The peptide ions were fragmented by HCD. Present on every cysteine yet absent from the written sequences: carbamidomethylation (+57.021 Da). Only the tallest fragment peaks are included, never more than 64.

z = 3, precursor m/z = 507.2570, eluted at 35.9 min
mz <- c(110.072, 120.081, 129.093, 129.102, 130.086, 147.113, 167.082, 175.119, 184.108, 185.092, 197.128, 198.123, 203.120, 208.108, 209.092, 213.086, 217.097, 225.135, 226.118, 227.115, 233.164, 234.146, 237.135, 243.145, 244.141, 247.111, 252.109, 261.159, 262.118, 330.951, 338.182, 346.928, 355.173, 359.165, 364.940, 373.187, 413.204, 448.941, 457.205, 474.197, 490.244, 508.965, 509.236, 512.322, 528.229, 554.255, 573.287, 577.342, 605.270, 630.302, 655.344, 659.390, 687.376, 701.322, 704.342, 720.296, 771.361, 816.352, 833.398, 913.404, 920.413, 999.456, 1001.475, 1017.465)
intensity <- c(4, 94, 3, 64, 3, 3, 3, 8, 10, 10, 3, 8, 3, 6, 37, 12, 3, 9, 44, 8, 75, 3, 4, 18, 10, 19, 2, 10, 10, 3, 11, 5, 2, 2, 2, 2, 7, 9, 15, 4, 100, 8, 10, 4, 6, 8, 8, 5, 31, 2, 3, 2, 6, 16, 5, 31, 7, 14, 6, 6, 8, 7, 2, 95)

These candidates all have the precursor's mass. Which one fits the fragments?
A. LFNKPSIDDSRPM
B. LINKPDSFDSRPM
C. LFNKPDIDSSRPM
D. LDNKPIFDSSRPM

A, i.e. LFNKPSIDDSRPM. Matched ions (b and y): 11 for A, 3 for B, 8 for C and 2 for D.

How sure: confident, 99%
Assigned peaks:
y4: 490.244
y9: 1017.465
Imm-F: 120.081
a2: 233.164
y6: 720.296
y5: 605.270
y2: 247.111
internal NK: 243.145
y7-NH3: 816.352
b2: 261.159
y9²⁺: 509.236
internal PS: 185.092
internal FN: 262.118
internal SR: 244.141
y8: 920.413
y10²⁺: 573.287
internal PSID: 413.204
y9-H2O: 999.456
internal PSIDD: 528.229
b6: 687.376
internal DDSR: 474.197
internal PS-H2O: 167.082
y11²⁺: 630.302
internal DSR: 359.165
a6: 659.390